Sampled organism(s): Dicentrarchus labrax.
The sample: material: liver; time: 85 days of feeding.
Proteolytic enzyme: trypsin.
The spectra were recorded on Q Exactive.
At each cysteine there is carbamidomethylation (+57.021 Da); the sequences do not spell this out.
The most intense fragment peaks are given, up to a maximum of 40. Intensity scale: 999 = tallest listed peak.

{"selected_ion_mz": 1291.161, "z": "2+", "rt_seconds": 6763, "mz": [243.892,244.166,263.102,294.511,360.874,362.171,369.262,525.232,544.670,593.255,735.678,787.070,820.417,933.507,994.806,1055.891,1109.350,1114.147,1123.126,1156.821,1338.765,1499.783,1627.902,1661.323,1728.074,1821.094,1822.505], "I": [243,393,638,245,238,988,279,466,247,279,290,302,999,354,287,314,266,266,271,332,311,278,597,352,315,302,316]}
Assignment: DFVYVSQDPKDQLLLGPTYGTPK (probable, 90%)
Modifications: none | Formula: C119H181N27O37 | Theoretical neutral mass: 2580.3112 Da | Intensity explained: 44% | Backbone bonds with an ion: 7 of 22 | Organism: Dicentrarchus labrax | Observed mass: 2580.307 Da | Residues whose order the peaks leave open: D1-F2, V5-D8, P9-L14, G16-T21, P22-K23
Peak assignments:
244.166: y2+
820.417: y8+
933.507: y9+
1627.902: y15+
263.102: b2+
362.171: b3+
525.232: b4+